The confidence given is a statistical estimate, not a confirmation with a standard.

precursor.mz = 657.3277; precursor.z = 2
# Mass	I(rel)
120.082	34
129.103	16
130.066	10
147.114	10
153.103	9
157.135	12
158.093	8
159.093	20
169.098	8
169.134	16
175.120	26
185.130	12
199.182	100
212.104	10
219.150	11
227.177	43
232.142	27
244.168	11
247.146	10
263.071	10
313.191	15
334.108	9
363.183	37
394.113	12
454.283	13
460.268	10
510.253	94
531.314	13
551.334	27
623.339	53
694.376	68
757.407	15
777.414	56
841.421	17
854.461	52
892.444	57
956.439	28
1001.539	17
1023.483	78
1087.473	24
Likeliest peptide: LLMDM[Oxidation]ALFMGR, confident, 99%
Calculated mass: 1312.6342 Da
Error: +5.1 ppm
Explained intensity: 72%
Backbone bonds with an ion: 8 of 10
Protein match: Nuclear pore complex protein Nup98-Nup96 (NUP98, P52948)
Stretches of unproven order: D4-M5
Ions assigned:
199.182,a2
510.253,y4
1023.483,y9-CH4SO
694.376,y6
892.444,y8-CH4SO
777.414,y7-CH4SO
623.339,y5
227.177,b2
363.183,y3
120.082,Imm-F
956.439,y8
232.142,y2
175.120,y1
1087.473,y9
157.135,internal AL-CO
185.130,internal AL
394.113,internal MDM[Oxidation]
263.071,internal DM[Oxidation]
334.108,internal DM[Oxidation]A
158.093,y1-NH3

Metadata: Sample: Homo sapiens. The digesting enzyme was trypsin. Ions fragmented via HCD.